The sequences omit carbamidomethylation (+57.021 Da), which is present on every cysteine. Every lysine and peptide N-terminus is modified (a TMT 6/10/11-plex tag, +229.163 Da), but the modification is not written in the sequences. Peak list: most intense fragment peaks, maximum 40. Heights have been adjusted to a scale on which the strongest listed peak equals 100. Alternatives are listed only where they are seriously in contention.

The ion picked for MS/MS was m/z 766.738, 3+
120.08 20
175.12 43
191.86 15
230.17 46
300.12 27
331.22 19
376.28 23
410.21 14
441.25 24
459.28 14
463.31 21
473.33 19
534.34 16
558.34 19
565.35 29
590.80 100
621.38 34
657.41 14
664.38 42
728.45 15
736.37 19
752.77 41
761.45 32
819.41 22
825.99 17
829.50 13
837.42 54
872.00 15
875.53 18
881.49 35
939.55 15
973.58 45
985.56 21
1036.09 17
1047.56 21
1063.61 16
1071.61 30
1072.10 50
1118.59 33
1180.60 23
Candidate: FTEETPLAPN(+0.98)SPYSASK
Confidence: 0.95
Molecular formula: C98[13C]8H162N20[15N]2O34; Calculated monoisotopic mass: 2297.1833 Da; Share of listed intensity explained: 47%; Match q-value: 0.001; From protein: dTDP-glucose 4,6-dehydratase (rfbB, A0ABX6NBG7); Stretches of unproven order: F1-E4, P6-L7, P9-S11, P12-Y13
Assigned peaks:
y1 376.28
y2 463.31
y3 534.34
y4 621.38
y6 881.49
y6 2+ 441.25
y9 1180.60
y9 2+ 590.80
b4 736.37
b5 837.42
b7 1047.56
b8 1118.59
b5-H2O 819.41
internal PN(+0.98)S 300.12
imm(F) 120.08
whole tag 230.17

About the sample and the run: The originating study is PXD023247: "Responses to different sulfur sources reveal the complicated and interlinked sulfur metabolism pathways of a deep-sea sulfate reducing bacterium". The sample was obtained from Oceanidesulfovibrio marinus. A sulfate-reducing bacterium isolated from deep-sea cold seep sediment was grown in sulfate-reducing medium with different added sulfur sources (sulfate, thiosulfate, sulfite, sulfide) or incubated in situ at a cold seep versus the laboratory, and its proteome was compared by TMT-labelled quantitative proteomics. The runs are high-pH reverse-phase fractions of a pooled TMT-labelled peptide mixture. Conditions of this sample: run type: fraction series; strain: CS1; material: cells. Proteins were subjected to digestion with trypsin. Instrument: Q Exactive Plus (fragmentation by HCD).